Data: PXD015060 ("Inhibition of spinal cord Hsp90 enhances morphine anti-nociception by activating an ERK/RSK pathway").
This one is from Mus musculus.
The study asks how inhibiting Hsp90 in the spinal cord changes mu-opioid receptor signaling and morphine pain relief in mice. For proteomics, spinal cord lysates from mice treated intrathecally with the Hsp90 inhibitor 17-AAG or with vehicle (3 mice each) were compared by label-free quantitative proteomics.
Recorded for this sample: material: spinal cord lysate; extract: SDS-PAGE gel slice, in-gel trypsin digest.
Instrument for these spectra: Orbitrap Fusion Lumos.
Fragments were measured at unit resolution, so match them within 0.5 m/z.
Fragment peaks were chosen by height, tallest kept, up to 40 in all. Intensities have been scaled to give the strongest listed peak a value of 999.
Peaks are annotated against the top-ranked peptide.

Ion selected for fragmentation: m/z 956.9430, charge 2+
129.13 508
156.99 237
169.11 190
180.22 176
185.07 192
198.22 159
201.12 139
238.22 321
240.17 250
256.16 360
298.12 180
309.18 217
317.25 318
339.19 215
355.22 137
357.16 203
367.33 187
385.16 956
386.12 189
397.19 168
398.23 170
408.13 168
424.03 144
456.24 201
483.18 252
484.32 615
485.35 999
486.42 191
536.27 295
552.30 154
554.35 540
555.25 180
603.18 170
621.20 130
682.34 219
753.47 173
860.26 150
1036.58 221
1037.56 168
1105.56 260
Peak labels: 129.13 is y1-H2O, 156.99 is a2, 185.07 is b2, 238.22 is b3-H2O, 256.16 is b3, 317.25 is y3, 357.16 is a4, 367.33 is b4-H2O, 385.16 is b4, 386.12 is b4 13C, 456.24 is a5, 484.32 is b5, 485.35 is y5, 486.42 is y5 13C, 554.35 is y6-H3PO4, 555.25 is y6-H3PO4 13C, 682.34 is y7-H3PO4, 753.47 is y8-H3PO4, 1036.58 is y11-H3PO4, 1037.56 is y10, 1105.56 is a11
Best candidate: SPAEVKS[Phospho]PGEAKS[Phospho]PAAVK
Match confidence: secure
Runners-up: none close
PTMs: phosphorylation on S7 and phosphorylation on S13
Chemical formula: C76H131N21O32P2
Monoisotopic mass: 1911.8744 Da
Backbone bonds with an ion: 7 of 17
Protein's organism: Mus musculus
Stretches of unproven order: S1-P2, K6-P8, G9-S13, P14-A15, A16-K18